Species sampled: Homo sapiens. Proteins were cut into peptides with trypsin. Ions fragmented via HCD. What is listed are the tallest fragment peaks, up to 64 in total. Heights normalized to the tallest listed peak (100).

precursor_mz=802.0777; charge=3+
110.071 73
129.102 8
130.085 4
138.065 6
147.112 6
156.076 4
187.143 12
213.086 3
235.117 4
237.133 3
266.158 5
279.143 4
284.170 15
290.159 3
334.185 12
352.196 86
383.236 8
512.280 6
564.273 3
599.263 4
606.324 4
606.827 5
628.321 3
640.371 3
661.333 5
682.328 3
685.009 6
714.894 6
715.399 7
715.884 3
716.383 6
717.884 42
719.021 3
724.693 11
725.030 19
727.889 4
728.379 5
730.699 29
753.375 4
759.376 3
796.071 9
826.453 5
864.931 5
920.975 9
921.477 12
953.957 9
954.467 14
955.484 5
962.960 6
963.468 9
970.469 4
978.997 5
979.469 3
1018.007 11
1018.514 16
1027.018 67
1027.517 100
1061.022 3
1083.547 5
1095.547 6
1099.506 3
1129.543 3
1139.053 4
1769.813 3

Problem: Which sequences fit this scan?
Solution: TLHPDLGTDKDKEQWKEVHK
Reliability: near certain, 99%

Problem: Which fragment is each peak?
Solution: 147.11: y1, 284.17: y2, 383.24: y3, 512.28: y4, 640.37: y5, 826.45: y6, 1083.55: y8, 606.32: y9 2+, 727.89: y11 2+, 920.98: y15 2+, 1027.02: y17 2+, 685.01: y17 3+, 1095.55: y18 2+, 730.70: y18 3+, 352.20: b3, 564.27: b5, 661.33: b12 2+, 1061.02: b18 2+, 1129.54: b19 2+, 129.10: y1-H2O, 130.09: y1-NH3, 266.16: y2-H2O, 1018.01: y17-H2O 2+, 1018.51: y17-NH3 2+, 334.19: b3-H2O, 187.14: a2, 796.07: precursor-H2O 3+, 213.09: PD internal, 235.12: HP internal, 237.13: VH internal, 599.26: PDLGTD internal, 110.07: H immonium, 606.83: y9 2+ 13C, 921.48: y15 2+ 13C, 1027.52: y17 2+ 13C